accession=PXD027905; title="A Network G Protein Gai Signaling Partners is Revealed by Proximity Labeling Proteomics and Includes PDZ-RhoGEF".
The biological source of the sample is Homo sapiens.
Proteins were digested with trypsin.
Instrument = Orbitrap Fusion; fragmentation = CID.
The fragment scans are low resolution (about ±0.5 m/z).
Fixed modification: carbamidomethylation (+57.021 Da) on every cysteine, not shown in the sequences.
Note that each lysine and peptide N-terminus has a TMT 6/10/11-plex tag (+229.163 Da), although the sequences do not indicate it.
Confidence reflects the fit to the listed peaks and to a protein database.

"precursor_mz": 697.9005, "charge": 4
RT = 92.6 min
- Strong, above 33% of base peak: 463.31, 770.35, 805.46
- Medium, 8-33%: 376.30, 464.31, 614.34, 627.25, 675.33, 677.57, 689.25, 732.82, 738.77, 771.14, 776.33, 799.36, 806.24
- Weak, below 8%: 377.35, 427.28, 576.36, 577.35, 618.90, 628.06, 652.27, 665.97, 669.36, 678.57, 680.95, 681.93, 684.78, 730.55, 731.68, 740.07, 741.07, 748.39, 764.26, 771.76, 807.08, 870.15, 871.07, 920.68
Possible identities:
- KPPPATGTATVMQTGGSATLSK, probability 0.90
PTMs: only the fixed ones; Elemental formula: C113[13C]12H213N28[15N]3O37S; Mass error: -1.6 ppm; Explained intensity: 23%; Bonds covered: 5 of 21; Protein match: Neuron navigator 1 (NAV1, Q8NEY1); Position in protein: 609-630; Protein's organism: Homo sapiens; Observed mass: 2787.573 Da
Interpreted peaks:
- 376.30: y1
- 377.35: y1+i
- 463.31: y2
- 464.31: y2+i
- 576.36: y3
- 677.57: y4
- 678.57: y4+i
- 730.55: y5-H2O
- 748.39: y5